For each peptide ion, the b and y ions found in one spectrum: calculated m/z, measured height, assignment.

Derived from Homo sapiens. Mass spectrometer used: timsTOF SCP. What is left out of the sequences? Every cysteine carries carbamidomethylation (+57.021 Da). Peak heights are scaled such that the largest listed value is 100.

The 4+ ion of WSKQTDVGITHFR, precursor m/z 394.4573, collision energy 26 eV
230.127 <48%>[y3²⁺]  274.119 <27%>[b2]  322.187 <100%>[y2]  459.246 <44%>[y3]  508.264 <31%>[b9²⁺]  523.275 <23%>[y9²⁺]  560.294 <51%>[y4]  673.378 <22%>[y5]
730.399 <22%>[y6]  829.468 <15%>[y7]  902.437 <26%>[b8]

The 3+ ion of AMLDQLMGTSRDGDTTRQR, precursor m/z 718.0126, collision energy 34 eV
203.085 <46%>[b2]  303.178 <23%>[y2]  316.169 <29%>[b3]  331.191 <36%>[y5²⁺]  417.215 <100%>[y7²⁺]  431.196 <50%>[b4]  459.279 <30%>[y3]  552.779 <30%>[y9²⁺]
559.254 <20%>[b5]  560.326 <41%>[y4]  661.374 <30%>[y5]  672.339 <17%>[b6]  675.329 <45%>[y12²⁺]  740.850 <69%>[y13²⁺]  776.401 <43%>[y6]  797.392 <54%>[y14²⁺]
833.422 <19%>[y7]  860.400 <33%>[b8]  861.421 <71%>[y15²⁺]  918.935 <75%>[y16²⁺]  925.430 <34%>[b17²⁺]  948.449 <42%>[y8]  975.477 <42%>[y17²⁺]

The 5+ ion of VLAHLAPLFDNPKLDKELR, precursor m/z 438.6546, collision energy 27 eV
417.246 <90%>[y3]  421.256 <40%>[b4]  499.803 <81%>[y8²⁺]  539.308 <31%>[b10²⁺]  545.341 <62%>[y4]  605.377 <100%>[b6]  614.338 <52%>[y10²⁺]  660.367 <45%>[y5]
773.452 <74%>[y6]  901.547 <47%>[y7]  998.599 <29%>[y8]

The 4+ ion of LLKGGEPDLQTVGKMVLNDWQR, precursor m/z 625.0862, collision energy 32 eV
303.178 <90%>[y2]  405.721 <52%>[b8²⁺]  412.292 <37%>[b4]  416.209 <58%>[y6²⁺]  465.743 <52%>[y7²⁺]  469.313 <10%>[b5]  489.257 <60%>[y3]  595.311 <100%>[y9²⁺]
598.356 <57%>[b6]  604.284 <56%>[y4]  623.822 <63%>[y10²⁺]  626.351 <40%>[b12²⁺]  673.356 <49%>[y11²⁺]  718.327 <74%>[y5]  723.880 <53%>[y12²⁺]  810.436 <43%>[b8]
831.411 <43%>[y6]  833.963 <84%>[b16²⁺]  930.479 <68%>[y7]  1061.520 <36%>[y8]  1246.636 <42%>[y10]

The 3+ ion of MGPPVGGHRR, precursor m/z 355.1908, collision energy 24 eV
341.199 <66%>[y6²⁺]  389.725 <100%>[y7²⁺]  466.762 <89%>[y9²⁺]  525.300 <51%>[y4]  582.322 <80%>[y5]  681.390 <29%>[y6]  778.443 <44%>[y7]

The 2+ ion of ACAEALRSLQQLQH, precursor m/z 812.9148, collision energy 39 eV
284.135 <37%>[y2]  303.112 <100%>[b3]  397.219 <46%>[y3]  432.155 <52%>[b4]  525.278 <46%>[y4]  653.337 <37%>[y5]  772.377 <43%>[b7]  1228.610 <29%>[b11]